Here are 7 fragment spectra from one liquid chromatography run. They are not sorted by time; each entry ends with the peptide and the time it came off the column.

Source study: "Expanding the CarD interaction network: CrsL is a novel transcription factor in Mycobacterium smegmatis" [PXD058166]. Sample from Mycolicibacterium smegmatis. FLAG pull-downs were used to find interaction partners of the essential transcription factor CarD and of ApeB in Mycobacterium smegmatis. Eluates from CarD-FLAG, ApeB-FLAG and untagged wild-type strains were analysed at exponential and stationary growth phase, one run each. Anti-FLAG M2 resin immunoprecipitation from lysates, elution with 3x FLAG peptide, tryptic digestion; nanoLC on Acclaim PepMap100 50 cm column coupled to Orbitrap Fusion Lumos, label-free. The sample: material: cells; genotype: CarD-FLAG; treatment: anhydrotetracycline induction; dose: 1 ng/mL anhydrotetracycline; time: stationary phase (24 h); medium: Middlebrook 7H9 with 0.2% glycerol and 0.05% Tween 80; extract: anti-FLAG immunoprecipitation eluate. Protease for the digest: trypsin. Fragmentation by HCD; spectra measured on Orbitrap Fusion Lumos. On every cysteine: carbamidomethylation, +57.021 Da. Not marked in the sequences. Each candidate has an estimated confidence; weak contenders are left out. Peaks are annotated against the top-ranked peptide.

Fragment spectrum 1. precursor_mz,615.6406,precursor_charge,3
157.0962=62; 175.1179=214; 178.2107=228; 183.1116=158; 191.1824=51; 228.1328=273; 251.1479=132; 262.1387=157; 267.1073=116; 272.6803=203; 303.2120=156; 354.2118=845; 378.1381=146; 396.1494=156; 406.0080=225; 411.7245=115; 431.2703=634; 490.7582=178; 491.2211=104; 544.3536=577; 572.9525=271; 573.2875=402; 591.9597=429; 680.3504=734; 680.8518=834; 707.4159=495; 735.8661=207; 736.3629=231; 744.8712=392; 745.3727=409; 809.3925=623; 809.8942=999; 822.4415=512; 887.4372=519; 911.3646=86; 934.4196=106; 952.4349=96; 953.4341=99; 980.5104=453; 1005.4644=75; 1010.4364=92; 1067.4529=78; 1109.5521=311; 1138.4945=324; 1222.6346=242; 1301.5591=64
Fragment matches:
- 175.12: y1+ +R
- 303.21: y2+ +K
- 431.27: y3+ +Q
- 544.35: y4+ +L
- 272.68: y4++
- 707.42: y5+ +Y
- 354.21: y5++
- 822.44: y6+ +D
- 411.72: y6++
- 980.51: y8+ +SA
- 490.76: y8++
- 1109.55: y9+ +E
- 1222.63: y10+ +L
- 680.35: y11++ +H
- 744.87: y12++ +E
- 809.39: y13++ +E
- 572.95: y14+++ +V
- 887.44: y15++ +G
- 591.96: y15+++
- 228.13: b3+ +AGV
- 736.36: b7+
- 952.43: b9+ +ES
- 1138.49: b11+ +AD
- 1301.56: b12+ +Y
- 735.87: y12-H2O++
- 934.42: b9-H2O+
- 1005.46: b10-H2O+
- 157.10: GV internal
- 251.15: HL internal
- 267.11: EH internal
- 378.14: EEH-H2O internal
- 396.15: EEH internal
- 573.29: y14+++ M+1
- 680.85: y11++ M+1
- 745.37: y12++ M+1
- 809.89: y13++ M+1
- 953.43: b9+ M+1
Plausible peptides:
#1 AGVEEHLESADYLQKR | 0.99
Recorded at 25.4 min

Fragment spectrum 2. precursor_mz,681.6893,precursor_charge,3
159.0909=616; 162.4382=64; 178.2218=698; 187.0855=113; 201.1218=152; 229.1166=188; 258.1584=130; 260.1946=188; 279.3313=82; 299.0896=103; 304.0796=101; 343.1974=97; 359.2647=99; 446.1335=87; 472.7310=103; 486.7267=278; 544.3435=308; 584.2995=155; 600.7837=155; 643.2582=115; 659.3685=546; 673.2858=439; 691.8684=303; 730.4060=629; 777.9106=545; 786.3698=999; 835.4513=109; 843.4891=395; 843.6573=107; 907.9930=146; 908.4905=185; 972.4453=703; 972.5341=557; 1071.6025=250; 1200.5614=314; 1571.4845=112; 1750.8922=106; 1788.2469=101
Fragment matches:
- 260.19: y2+ +LK
- 359.26: y3+ +V
- 544.34: y5+ +AN
- 659.37: y6+ +D
- 730.41: y7+ +A
- 843.49: y8+ +L
- 972.53: y9+ +E
- 1071.60: y10+ +V
- 258.16: b2+ +TR
- 673.29: b6+
- 786.37: b7+ +L
- 972.45: b8+ +W
- 486.73: b8++
- 1200.56: b10+ +VE
- 600.78: b10++
- 201.12: DL-CO internal
- 229.12: DL internal
- 159.09: imm(W)
Plausible peptides:
#1 TREGNDLWVELADANVLK | 0.99
Recorded at 57.3 min

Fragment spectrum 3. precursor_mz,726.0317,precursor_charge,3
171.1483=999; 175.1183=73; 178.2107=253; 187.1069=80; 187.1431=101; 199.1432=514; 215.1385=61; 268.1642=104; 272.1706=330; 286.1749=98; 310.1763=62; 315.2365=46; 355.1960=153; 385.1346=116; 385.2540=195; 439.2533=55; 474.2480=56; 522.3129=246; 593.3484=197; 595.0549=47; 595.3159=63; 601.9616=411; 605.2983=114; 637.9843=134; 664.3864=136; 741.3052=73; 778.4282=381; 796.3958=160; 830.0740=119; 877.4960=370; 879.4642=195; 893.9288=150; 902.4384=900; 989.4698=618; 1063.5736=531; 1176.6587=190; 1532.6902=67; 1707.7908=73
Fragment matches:
- 175.12: y1+ +R
- 272.17: y2+ +P
- 385.25: y3+ +L
- 522.31: y4+ +H
- 593.35: y5+ +A
- 664.39: y6+ +A
- 778.43: y7+ +N
- 877.50: y8+ +V
- 439.25: y8++
- 1063.57: y9+ +W
- 1176.66: y10+ +L
- 796.40: y14++
- 902.44: y16++ +PD
- 989.47: y18++ +SS
- 199.14: b2+ +VV
- 286.17: b3+ +S
- 893.93: y16-NH3++
- 268.16: b3-H2O+
- 355.20: b4-H2O+
- 171.15: a2+
- 187.11: VS internal
- 385.13: PDGD internal
Plausible peptides:
#1 VVSSPDGDNELWVNAAHLPR | 0.99
Recorded at 44.6 min

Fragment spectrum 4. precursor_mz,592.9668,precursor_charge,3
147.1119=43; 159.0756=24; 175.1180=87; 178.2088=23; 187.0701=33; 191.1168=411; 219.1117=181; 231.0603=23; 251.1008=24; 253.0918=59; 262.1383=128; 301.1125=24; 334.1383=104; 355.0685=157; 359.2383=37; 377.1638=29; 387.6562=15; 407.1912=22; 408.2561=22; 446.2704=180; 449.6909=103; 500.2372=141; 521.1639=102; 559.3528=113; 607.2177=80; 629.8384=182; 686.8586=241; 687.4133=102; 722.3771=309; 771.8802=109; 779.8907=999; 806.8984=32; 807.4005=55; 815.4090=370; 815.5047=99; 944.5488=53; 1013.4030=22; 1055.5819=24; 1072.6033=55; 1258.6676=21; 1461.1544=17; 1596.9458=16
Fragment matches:
- 175.12: y1+ +R
- 359.24: y3+ +AI
- 446.27: y4+ +S
- 559.35: y5+ +I
- 687.41: y6+ +Q
- 815.50: y7+ +K
- 408.26: y7++
- 944.55: y8+ +E
- 1072.60: y9+ +Q
- 1258.67: y11+ +GE
- 629.84: y11++
- 686.86: y12++ +N
- 722.38: y13++ +A
- 779.89: y14++ +D
- 815.41: y15++ +A
- 219.11: b2+ +FA
- 334.14: b3+ +D
- 1055.58: y9-NH3+
- 806.90: y15-NH3++
- 191.12: a2+
- 159.08: SA internal
- 187.07: AD internal
- 301.11: DAN internal
- 807.40: y15-NH3++ M+1
Plausible peptides:
#1 FADANGEQEKQISAIR | 0.99
Recorded at 23.5 min

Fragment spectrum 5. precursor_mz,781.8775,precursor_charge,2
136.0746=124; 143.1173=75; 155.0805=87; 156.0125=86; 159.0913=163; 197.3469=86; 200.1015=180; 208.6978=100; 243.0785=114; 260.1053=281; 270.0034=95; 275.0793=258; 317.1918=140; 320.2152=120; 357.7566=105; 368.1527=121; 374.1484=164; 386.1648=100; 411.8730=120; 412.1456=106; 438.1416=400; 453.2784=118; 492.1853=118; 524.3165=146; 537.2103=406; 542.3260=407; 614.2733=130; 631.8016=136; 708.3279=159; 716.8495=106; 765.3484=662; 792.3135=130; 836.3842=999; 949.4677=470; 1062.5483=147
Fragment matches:
- 317.19: y3+ +AAR
- 708.33: y6+ +FED
- 765.35: y7+ +G
- 836.38: y8+ +A
- 949.47: y9+ +I
- 1062.55: y10+ +L
- 200.10: b3+ +AGA
- 386.16: b5+ +AD
- 614.27: b7+ +DL
- 368.15: b5-H2O+
Plausible peptides:
#1 AGAADDLIAGFEDAAR | 0.99
Recorded at 57.9 min

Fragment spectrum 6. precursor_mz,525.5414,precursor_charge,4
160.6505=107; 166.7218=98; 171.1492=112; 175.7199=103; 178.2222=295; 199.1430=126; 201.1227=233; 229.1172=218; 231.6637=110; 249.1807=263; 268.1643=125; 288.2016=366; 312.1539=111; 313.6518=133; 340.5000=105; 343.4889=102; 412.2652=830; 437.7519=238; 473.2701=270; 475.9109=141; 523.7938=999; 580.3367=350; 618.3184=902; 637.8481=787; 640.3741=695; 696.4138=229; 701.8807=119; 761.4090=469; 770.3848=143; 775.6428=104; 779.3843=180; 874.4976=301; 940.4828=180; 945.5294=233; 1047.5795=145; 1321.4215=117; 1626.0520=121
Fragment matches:
- 288.20: y2+ +LR
- 761.41: y6+
- 874.50: y7+ +L
- 437.75: y7++
- 945.53: y8+ +A
- 473.27: y8++
- 523.79: y9++ +T
- 580.34: y10++ +L
- 637.85: y11++ +D
- 701.88: y12++ +Q
- 412.27: b4+
- 640.37: b6+ +LD
- 940.48: b9+ +GQD
- 779.38: y14-NH3++
- 171.15: VV-CO internal
- 199.14: VV internal
- 201.12: LS internal
- 229.12: LD internal
Plausible peptides:
#1 GRVVLDGQDLTALSEKELR | 0.99
Recorded at 40.5 min

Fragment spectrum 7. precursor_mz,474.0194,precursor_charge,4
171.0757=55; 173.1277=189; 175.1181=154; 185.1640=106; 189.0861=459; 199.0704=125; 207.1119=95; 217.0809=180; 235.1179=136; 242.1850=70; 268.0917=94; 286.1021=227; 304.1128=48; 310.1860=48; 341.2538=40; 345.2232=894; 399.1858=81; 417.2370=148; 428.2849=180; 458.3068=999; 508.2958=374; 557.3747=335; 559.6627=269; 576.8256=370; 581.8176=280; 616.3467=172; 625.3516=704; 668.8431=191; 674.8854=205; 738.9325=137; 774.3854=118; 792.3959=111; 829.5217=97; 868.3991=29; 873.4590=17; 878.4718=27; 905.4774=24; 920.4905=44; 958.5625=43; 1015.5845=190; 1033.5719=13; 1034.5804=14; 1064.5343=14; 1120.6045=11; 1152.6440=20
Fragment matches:
- 175.12: y1+ +R
- 345.22: y3+ +GI
- 458.31: y4+ +I
- 557.37: y5+ +V
- 829.52: y8+ +SGK
- 958.56: y9+ +E
- 1015.58: y10+ +G
- 508.30: y10++
- 1152.64: y11+ +H
- 576.83: y11++
- 625.35: y12++ +P
- 417.24: y12+++
- 674.89: y13++ +V
- 738.93: y14++ +K
- 559.66: y16+++ +SL
- 217.08: b2+ +DT
- 304.11: b3+ +S
- 878.47: b8+
- 1064.53: b10+ +GE
- 668.84: b13++ +SGK
- 616.35: y12-H2O++
- 199.07: b2-H2O+
- 286.10: b3-H2O+
- 399.19: b4-H2O+
- 189.09: a2+
- 235.12: PH internal
- 242.19: LK internal
- 341.25: LKV internal
- 428.28: SLKV internal
Plausible peptides:
#1 DTSLKVPHGESGKVIGIR | 0.99
Recorded at 23.9 min